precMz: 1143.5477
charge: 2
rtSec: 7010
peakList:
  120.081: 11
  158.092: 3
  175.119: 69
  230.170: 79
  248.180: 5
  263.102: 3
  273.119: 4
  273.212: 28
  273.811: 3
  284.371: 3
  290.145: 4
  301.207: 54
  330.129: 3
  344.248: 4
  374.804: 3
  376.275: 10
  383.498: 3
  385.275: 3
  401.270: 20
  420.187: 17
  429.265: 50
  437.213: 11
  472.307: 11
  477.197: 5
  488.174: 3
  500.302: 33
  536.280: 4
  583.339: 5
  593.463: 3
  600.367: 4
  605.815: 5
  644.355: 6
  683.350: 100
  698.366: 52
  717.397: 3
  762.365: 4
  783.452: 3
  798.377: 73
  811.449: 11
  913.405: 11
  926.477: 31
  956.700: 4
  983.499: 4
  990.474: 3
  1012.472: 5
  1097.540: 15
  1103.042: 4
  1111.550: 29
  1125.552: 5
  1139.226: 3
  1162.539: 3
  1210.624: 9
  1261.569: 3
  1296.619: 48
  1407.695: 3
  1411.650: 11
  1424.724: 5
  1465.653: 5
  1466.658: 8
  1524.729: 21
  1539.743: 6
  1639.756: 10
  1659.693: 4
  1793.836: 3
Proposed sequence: [TMT6plex]-AQAM[Oxidation]DLDGNLVDDFVFDR (0.99)
PTMs: a TMT 6/10/11-plex tag on the N-terminus and oxidation on M4
Elemental formula: C96[13C]4H153N24[15N]O34S
Monoisotopic mass: 2285.0837 Da
Precursor error: -1.2 ppm
Share of listed intensity explained: 90%
Bonds covered: 16 of 17
Protein: L-2-hydroxyglutarate dehydrogenase, mitochondrial (L2HGDH, Q9VJ28)
Measured neutral mass: 2285.081 Da
Fragment assignments: 120.081 [immonium F], 158.092 [y1-17], 175.119 [y1], 230.170 [whole tag], 263.102 [int DF], 273.119 [y2-17], 273.212 [a1], 290.145 [y2], 301.207 [b1], 330.129 [int VDD], 401.270 [a2], 420.187 [y3-17], 429.265 [b2], 437.213 [y3], 472.307 [a3], 477.197 [int VDDF], 500.302 [b3], 536.280 [y4], 583.339 [b4-64], 683.350 [y5], 698.366 [b5-64], 762.365 [b5], 798.377 [y6], 811.449 [b6-64], 913.405 [y7], 926.477 [b7-64], 983.499 [b8-64], 990.474 [b7], 1012.472 [y8], 1097.540 [b9-64], 1111.550 [parent-64^2], 1125.552 [y9], 1210.624 [b10-64], 1296.619 [y11], 1411.650 [y12], 1424.724 [b12-64], 1524.729 [y13], 1539.743 [b13-64], 1639.756 [y14], 1793.836 [y16-64]

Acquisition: Sample: Drosophila melanogaster. Enzyme: trypsin. Tandem mass spectra were obtained on Orbitrap Fusion by means of HCD fragmentation.